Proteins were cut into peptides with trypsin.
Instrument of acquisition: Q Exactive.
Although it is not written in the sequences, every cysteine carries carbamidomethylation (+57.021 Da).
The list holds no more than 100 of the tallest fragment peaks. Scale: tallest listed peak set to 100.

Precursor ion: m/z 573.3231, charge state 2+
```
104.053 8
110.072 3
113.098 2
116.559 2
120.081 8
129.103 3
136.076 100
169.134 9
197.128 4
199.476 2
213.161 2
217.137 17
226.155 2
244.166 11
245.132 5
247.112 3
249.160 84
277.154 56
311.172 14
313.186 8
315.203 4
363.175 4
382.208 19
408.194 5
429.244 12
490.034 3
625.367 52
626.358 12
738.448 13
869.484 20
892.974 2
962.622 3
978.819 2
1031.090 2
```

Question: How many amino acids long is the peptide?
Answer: 10 residues in total.

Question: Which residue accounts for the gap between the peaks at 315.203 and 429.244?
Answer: Difference 114.041, in line with asparagine (N) (residue mass 114.043).

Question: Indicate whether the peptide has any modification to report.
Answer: No, nothing to report.

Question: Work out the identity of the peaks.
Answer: 136.076 = imm(Y), 249.160 = a2, 277.154 = b2, 625.367 = y6, 869.484 = y8, 382.208 = internal PVNA, 217.137 = internal LM-CO, 311.172 = internal PVN, 738.448 = y7, 429.244 = y4, 244.166 = y2, 169.134 = internal PV-CO, 104.053 = imm(M), 313.186 = y6(2+), 245.132 = internal LM, 408.194 = b3, 315.203 = y3, 197.128 = internal PV, 129.103 = y1-H2O, 226.155 = y2-H2O

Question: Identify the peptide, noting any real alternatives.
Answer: YLMLPVNAPK
Certainty: 0.99

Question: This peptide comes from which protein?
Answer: Catalase isozyme B (CATB, Q0D9C4), residues 360 to 369 (shared; other genes: 3).